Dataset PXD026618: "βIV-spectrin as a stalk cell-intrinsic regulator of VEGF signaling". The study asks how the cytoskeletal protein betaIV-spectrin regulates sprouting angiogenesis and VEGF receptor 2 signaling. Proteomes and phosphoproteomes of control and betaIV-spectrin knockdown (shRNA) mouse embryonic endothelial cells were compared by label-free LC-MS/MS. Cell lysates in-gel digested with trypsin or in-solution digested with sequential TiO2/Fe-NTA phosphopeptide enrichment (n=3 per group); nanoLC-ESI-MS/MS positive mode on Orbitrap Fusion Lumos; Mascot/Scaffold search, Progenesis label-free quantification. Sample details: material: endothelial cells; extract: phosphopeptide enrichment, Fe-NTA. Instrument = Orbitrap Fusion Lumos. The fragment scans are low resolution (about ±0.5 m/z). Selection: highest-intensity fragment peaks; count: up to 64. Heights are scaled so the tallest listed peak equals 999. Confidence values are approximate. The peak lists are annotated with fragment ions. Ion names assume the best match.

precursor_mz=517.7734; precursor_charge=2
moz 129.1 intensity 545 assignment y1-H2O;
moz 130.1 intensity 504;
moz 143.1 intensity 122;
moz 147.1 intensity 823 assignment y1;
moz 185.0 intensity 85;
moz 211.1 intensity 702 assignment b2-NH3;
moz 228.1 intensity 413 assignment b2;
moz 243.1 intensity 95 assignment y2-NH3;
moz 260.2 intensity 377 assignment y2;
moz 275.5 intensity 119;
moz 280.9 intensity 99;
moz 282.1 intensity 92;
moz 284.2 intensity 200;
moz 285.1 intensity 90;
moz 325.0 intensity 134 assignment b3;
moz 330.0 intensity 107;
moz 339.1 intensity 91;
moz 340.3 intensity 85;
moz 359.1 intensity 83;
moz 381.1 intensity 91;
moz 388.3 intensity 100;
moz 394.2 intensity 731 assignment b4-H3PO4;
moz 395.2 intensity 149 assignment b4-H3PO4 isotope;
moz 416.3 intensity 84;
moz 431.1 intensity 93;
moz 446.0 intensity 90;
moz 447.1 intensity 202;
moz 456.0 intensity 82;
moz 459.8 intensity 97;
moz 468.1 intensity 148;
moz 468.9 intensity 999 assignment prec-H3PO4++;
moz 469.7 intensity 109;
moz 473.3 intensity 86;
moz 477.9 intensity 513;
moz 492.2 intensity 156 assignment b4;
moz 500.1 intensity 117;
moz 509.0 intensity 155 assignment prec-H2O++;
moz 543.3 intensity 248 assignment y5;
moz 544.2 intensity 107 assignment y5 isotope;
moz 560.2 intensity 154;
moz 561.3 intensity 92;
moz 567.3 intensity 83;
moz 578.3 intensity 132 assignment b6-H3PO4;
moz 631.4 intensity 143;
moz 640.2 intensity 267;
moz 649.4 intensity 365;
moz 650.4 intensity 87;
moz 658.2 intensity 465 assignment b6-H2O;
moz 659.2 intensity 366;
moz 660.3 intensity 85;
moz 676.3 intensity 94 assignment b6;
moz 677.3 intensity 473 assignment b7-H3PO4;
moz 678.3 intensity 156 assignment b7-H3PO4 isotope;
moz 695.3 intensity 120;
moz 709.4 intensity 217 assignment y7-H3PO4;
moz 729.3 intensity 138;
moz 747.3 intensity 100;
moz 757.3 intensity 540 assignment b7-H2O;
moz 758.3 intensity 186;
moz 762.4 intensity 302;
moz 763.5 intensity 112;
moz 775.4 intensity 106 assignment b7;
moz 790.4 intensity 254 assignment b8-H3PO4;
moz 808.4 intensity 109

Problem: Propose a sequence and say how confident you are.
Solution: ARPS(+79.97)PSVIK (prob. 0.99)

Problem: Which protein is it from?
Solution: Heterochromatin protein 1-binding protein 3 (Hp1bp3, Q3TEA8), residues 510 to 518.

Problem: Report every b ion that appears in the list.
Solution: b2, b3, b4, b6 and b7.

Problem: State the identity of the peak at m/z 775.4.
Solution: The signal at m/z 775.4 is annotated b7: the first 7 residues (ARPSPSV), charge 1+.